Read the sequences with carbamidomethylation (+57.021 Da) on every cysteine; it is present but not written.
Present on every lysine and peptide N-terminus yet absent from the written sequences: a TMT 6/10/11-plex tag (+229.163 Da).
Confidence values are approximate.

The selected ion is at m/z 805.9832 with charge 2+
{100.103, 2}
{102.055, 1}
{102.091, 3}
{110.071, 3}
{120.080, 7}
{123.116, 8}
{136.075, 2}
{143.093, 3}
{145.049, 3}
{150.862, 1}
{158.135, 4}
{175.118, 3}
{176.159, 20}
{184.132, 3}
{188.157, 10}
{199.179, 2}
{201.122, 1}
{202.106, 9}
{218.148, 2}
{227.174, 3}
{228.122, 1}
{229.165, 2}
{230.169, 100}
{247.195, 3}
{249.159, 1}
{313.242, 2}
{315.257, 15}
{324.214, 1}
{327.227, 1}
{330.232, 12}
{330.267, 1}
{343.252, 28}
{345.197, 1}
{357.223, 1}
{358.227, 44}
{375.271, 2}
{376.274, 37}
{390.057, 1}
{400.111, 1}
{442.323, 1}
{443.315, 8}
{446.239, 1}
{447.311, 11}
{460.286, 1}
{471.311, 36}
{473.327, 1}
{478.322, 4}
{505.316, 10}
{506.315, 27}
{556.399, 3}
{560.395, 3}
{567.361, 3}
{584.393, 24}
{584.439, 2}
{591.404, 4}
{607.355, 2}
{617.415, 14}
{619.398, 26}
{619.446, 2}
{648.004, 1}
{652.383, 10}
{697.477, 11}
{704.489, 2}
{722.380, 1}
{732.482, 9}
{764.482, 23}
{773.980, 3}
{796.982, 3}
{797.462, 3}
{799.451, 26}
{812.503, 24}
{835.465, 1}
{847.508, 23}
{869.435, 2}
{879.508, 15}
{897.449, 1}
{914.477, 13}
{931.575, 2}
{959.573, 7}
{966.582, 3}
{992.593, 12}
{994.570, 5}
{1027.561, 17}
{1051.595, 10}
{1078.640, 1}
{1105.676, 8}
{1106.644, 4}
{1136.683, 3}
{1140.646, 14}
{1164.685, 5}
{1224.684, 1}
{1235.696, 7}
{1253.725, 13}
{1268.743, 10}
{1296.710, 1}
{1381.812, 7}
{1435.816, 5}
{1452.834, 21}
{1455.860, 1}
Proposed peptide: QIILDFFEK (confidence 0.99)
PTMs: only the fixed ones | Mass error: +2.1 ppm | Explained intensity: 50% | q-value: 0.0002 | Source protein: AAA+ ATPase domain-containing protein (NEMVEDRAFT_v1g159788, A7RKK0) | Position in protein: 37-45 | Taxon: Nematostella vectensis | Residues whose order the peaks leave open: none
Identified fragments:
mz,ion
230.169,cleaved tag
358.227,b1
376.274,y1
471.311,b2
799.451,y4
584.393,b3
812.503,b5
1027.561,y6
1140.646,y7
914.477,y5
1253.725,y8
330.232,a1
697.477,b4
652.383,y3
505.316,y2
443.315,a2
959.573,b6
120.080,imm F
1106.644,b7
797.462,p-NH3++
556.399,a3
931.575,a6
1078.640,a7
897.449,y5-NH3
102.055,imm E

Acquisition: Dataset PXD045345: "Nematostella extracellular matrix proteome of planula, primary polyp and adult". The sample was obtained from Nematostella vectensis. Conditions of this sample: material: decellularized mesoglea (extracellular matrix). enzyme=trypsin. Acquisition was done on Q Exactive.